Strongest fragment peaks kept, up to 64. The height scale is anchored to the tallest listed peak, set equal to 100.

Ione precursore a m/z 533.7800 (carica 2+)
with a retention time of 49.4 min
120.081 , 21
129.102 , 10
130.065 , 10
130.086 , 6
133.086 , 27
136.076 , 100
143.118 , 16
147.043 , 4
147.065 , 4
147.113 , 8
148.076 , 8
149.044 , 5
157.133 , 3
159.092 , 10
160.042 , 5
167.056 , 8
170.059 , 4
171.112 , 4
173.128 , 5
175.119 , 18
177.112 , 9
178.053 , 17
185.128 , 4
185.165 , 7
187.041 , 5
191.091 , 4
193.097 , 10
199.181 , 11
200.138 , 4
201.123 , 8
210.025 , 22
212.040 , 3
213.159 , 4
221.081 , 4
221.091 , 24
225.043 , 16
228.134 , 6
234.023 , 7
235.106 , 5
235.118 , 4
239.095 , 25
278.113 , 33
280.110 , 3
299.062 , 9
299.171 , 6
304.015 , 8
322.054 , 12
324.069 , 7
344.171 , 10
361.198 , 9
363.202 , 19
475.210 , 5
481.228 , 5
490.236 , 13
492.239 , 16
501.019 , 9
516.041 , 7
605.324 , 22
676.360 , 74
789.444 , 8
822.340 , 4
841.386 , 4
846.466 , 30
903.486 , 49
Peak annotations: 175.119 (y1), 361.198 (y2), 492.239 (y3), 605.324 (y4), 676.360 (y5), 789.444 (y6), 846.466 (y7), 903.486 (y8), 221.091 (b2), 278.113 (b3), 344.171 (y2-NH3), 475.210 (y3-NH3), 193.097 (a2), 143.118 (int. GI-CO), 157.133 (int. IA-CO), 171.112 (int. GI), 185.128 (int. IA), 228.134 (int. GGI), 299.171 (int. GGIA), 136.076 (imm. Y), 159.092 (imm. W)
Candidate sequences:
1. YGGIALMWR, probability 0.99
PTMs: none
Elemental formula: C50H75N13O11S
Monoisotopic mass: 1065.5430 Da
Explained intensity: 54%
Bonds covered: 8 of 8
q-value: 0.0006
Species: Homo sapiens
Measured neutral mass: 1065.545 Da
Peptide ends: one end was not made by the enzyme
Order not fixed by the main ion series: none

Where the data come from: The sample originates from Homo sapiens. Recorded for this sample: material: oocyte (single cell); time: metaphase II; treatment: in vitro maturation. Protease: trypsin. How were the spectra acquired? On Q Exactive HF, using HCD.